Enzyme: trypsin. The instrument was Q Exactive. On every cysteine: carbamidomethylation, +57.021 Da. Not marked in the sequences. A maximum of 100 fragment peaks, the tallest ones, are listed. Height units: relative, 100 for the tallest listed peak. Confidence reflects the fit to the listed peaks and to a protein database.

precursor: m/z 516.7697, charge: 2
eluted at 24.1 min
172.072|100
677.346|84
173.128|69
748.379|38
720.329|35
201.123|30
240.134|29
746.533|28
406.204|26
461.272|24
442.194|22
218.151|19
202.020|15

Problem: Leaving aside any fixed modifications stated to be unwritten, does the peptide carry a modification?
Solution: No, none.

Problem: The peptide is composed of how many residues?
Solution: It contains 11 residues.

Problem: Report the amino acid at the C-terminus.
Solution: K, lysine.

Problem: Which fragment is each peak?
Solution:
172.072  b2
201.123  y2-17
218.151  y2
461.272  y5
677.346  y7
748.379  y8

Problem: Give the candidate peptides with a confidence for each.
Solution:
1. GNLASEGSVAK [0.99]

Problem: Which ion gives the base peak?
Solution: Peak m/z 172.072 -> b2: the first 2 residues (GN), charge 1+.

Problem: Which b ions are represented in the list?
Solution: b2.